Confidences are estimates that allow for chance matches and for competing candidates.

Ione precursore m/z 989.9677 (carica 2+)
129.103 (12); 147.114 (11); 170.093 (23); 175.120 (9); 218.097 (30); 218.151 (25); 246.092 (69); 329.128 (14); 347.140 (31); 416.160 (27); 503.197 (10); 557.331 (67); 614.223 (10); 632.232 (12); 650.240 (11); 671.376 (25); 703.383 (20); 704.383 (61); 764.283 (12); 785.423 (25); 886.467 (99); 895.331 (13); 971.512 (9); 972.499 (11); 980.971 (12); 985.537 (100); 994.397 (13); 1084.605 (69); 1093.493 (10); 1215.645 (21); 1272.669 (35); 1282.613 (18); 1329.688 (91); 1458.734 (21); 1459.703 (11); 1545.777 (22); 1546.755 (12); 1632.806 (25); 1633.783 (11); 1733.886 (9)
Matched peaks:
  147.114 y1 +K
  218.151 y2 +A
  557.331 y5 +PEI
  671.376 y6 +N
  785.423 y7 +N
  886.467 y8 +T
  985.537 y9 +V
  1084.605 y10 +V
  1215.645 y11 +M
  1272.669 y12 +G
  1329.688 y13 +G
  1458.734 y14 +E
  1545.777 y15 +S
  1632.806 y16 +S
  246.092 b2 +NM
  347.140 b3 +T
  895.331 b9
  994.397 b10 +V
  129.103 y1-H2O
  329.128 b3-H2O
  416.160 b4-H2O
  503.197 b5-H2O
  632.232 b6-H2O
  218.097 a2
  980.971 p-H2O++
Ranking:
* NMTSSEGGMVVTNNPEIAK: 99%
Mods: none | Elemental formula: C80H135N23O31S2 | Calculated mass: 1977.9136 Da | Precursor error: +3.7 ppm | Matched intensity: 79% | Backbone bonds with an ion: 15 of 18 | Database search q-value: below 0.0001 | Source protein: DegT/DnrJ/EryC1/StrS aminotransferase (aspB-like1, Q6M0C0) | Position in protein: 181-199 | Neutral mass: 1977.921 Da | Order not shown by the fragments: N1-M2, P15-I17

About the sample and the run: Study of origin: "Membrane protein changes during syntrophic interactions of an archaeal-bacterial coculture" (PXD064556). Species listed for the study: Nitratidesulfovibrio vulgaris str. Hildenborough and Methanococcus maripaludis S2. The protein sample was treated with trypsin for digestion. MS/MS on Orbitrap Exploris 480, fragmentation by HCD.